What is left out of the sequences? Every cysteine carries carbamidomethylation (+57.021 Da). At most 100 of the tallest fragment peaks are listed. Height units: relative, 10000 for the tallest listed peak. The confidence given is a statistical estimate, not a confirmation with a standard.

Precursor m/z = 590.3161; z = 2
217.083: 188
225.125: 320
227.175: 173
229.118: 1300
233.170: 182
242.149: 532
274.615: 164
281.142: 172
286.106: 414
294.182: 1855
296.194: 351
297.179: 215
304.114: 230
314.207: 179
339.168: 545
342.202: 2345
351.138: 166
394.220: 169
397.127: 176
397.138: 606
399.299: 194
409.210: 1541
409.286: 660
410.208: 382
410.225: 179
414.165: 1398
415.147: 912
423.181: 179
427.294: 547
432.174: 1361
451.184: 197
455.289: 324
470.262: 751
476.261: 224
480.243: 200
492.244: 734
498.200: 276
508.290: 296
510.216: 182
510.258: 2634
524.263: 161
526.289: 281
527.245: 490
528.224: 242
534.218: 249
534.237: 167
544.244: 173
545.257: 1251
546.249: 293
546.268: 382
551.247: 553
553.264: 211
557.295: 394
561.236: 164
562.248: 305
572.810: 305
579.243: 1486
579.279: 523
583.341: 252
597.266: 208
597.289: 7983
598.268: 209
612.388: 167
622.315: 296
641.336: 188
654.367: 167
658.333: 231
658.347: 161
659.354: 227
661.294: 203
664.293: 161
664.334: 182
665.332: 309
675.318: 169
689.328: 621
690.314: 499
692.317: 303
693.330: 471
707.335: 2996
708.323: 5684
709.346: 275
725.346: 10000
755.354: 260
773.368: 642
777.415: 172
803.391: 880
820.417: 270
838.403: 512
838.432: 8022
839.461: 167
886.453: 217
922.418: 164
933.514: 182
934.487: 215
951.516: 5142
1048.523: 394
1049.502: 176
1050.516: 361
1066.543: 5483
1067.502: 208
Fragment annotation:
- TD internal, 217.083
- LL internal, 227.175
- b2, 229.118
- LQ internal, 242.149
- STD-H2O internal, 286.106
- y2, 294.182
- STD internal, 304.114
- a3, 314.207
- b3, 342.202
- y3, 409.210
- a4, 427.294
- QSTD internal, 432.174
- STDF internal, 451.184
- b4, 455.289
- DLLQ internal, 470.262
- y8^2, 476.261
- y4-H2O, 492.244
- y4, 510.258
- y5-H2O, 579.279
- b5, 583.341
- y5, 597.289
- y6-H2O, 707.335
- y6-NH3, 708.323
- y6, 725.346
- y7-H2O, 820.417
- y7, 838.432
- b8, 886.453
- y8-H2O, 933.514
- y8-NH3, 934.487
- y8, 951.516
- y9-H2O, 1048.523
- y9-NH3, 1049.502
- y9, 1066.543
Sequence: IDLLQSTDFK
Match confidence: almost certain, 99%
Theoretical neutral mass: 1178.6183 Da
Precursor error: -0.6 ppm
Intensity explained: 73%
Backbone bonds with an ion: 8 of 9
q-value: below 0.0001
Precursor neutral mass: 1178.618 Da
Residues whose order the peaks leave open: F9-K10

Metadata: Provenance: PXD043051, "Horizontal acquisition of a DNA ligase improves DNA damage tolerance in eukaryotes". This one is from Adineta vaga. Conditions of this sample: material: whole animal soluble protein extract. For digestion, trypsin was used. The instrument used was timsTOF Pro.